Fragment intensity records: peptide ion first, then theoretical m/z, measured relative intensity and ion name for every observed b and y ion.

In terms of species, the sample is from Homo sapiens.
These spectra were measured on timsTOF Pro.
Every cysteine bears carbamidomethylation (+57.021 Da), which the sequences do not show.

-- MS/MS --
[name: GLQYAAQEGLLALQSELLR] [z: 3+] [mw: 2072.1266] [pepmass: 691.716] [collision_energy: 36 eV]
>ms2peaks
604.309 = 71 "b6"; 617.362 = 448 "y5"; 745.420 = 364 "y6"; 858.504 = 169 "y7"; 918.432 = 1000 "b9"
929.541 = 338 "y8"; 1031.516 = 130 "b10"; 1144.600 = 214 "b11"; 1212.731 = 58 "y11"

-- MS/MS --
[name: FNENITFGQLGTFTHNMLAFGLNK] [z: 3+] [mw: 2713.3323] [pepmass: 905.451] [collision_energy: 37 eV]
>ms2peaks
261.156 = 238 "y2"; 262.119 = 304 "b2"; 391.161 = 1000 "b3"; 431.261 = 287 "y4"; 505.204 = 211 "b4"
572.800 = 419 "y10^2"; 578.330 = 356 "y5"; 618.288 = 205 "b5"; 719.336 = 310 "b6"; 747.382 = 129 "y13^2"
924.975 = 380 "y17^2"; 998.509 = 244 "y18^2"; 1033.494 = 79 "b18^2"; 1049.033 = 630 "y19^2"; 1105.575 = 446 "y20^2"
1162.596 = 231 "y21^2"; 1227.118 = 294 "y22^2"; 1227.599 = 456 "b22^2"

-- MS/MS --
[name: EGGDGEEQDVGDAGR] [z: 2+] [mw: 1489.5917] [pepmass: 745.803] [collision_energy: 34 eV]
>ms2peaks
416.141 = 672 "b5"; 418.204 = 1000 "y4"; 475.226 = 672 "y5"; 545.184 = 738 "b6"; 574.294 = 475 "y6"
674.226 = 598 "b7"; 689.321 = 459 "y7"; 817.380 = 500 "y8"; 946.422 = 549 "y9"; 1132.487 = 869 "y11"

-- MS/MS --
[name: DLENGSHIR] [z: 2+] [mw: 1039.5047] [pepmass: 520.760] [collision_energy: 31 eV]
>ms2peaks
288.203 = 603 "y2"; 425.262 = 767 "y3"; 512.294 = 562 "y4"; 569.315 = 1000 "y5"; 683.358 = 760 "y6"
753.316 = 507 "b7"; 812.401 = 630 "y7"

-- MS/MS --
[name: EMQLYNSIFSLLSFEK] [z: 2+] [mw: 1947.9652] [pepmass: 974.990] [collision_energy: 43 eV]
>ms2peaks
389.149 = 785 "b3"; 502.233 = 810 "b4"; 510.256 = 463 "y4"; 665.296 = 463 "b5"; 779.339 = 1000 "b6"
823.456 = 727 "y7"; 970.524 = 636 "y8"; 1083.609 = 686 "y9"; 1170.641 = 281 "y10"; 1284.683 = 388 "y11"

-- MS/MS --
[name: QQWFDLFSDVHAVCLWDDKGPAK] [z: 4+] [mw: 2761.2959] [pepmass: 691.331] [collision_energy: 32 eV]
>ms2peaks
372.224 = 339 "y4"; 500.319 = 356 "y5"; 515.272 = 483 "y9^2"; 615.346 = 1000 "y6"; 680.340 = 707 "y12^2"
705.299 = 333 "b5"; 730.373 = 454 "y7"; 748.869 = 724 "y13^2"; 855.917 = 885 "y15^2"; 867.391 = 316 "b14^2"
899.433 = 408 "y16^2"; 916.452 = 425 "y8"; 972.967 = 230 "y17^2"; 1029.536 = 230 "y9"; 1087.023 = 615 "y19^2"
1189.567 = 477 "y10"; 1288.635 = 443 "y11"

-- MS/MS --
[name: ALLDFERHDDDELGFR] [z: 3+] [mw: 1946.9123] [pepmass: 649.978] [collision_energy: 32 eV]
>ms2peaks
298.213 = 313 "b3"; 379.209 = 522 "y3"; 413.239 = 313 "b4"; 492.293 = 673 "y4"; 552.241 = 448 "y9^2"
560.308 = 283 "b5"; 621.336 = 313 "y5"; 630.292 = 168 "y10^2"; 664.299 = 572 "b11^2"; 694.813 = 310 "y11^2"
728.821 = 316 "b12^2"; 736.362 = 242 "y6"; 768.347 = 693 "y12^2"; 825.861 = 1000 "y13^2"; 851.389 = 135 "y7"
882.403 = 394 "y14^2"; 938.945 = 276 "y15^2"; 966.416 = 212 "y8"; 1097.537 = 350 "b9"; 1103.475 = 313 "y9"

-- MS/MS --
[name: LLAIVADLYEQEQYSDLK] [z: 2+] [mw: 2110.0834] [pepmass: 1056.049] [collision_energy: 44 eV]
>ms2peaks
298.213 = 456 "b3"; 411.297 = 1000 "b4"; 462.256 = 713 "y4"; 510.365 = 971 "b5"; 625.319 = 471 "y5"
696.429 = 610 "b7"; 753.378 = 706 "y6"; 809.513 = 537 "b8"; 882.420 = 456 "y7"; 972.576 = 551 "b9"
1010.479 = 427 "y8"; 1139.521 = 323 "y9"; 1302.585 = 287 "y10"; 1415.669 = 323 "y11"; 1601.733 = 574 "y13"

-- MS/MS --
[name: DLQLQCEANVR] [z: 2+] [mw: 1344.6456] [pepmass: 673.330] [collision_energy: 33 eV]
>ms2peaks
357.177 = 190 "b3"; 388.230 = 71 "y3"; 459.267 = 371 "y4"; 470.261 = 279 "b4"; 588.310 = 190 "y5"
748.341 = 605 "y6"; 758.350 = 208 "b6"; 876.399 = 1000 "y7"; 989.483 = 245 "y8"; 1117.542 = 286 "y9"
1171.541 = 259 "b10"

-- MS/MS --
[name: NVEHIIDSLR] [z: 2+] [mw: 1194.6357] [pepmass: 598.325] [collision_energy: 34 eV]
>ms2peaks
375.235 = 754 "y3"; 480.220 = 709 "b4"; 490.262 = 552 "y4"; 603.346 = 612 "y5"; 706.388 = 403 "b6"
716.430 = 963 "y6"; 821.415 = 1000 "b7"; 853.489 = 589 "y7"; 908.447 = 269 "b8"; 982.532 = 381 "y8"

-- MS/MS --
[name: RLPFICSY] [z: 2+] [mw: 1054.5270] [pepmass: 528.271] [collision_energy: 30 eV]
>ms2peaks
269.113 = 420 "y2"; 429.144 = 374 "y3"; 514.314 = 313 "b4"; 627.398 = 1000 "b5"; 787.428 = 263 "b6"
874.460 = 366 "b7"

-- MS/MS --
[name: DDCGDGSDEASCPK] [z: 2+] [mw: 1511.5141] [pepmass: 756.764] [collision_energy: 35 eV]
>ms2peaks
244.166 = 1000 "y2"; 491.228 = 475 "y4"; 562.265 = 919 "y5"; 563.140 = 838 "b5"; 806.335 = 525 "y7"
893.367 = 697 "y8"; 950.388 = 727 "y9"; 951.263 = 535 "b9"; 1022.300 = 970 "b10"; 1122.437 = 768 "y11"
1282.467 = 91 "y12"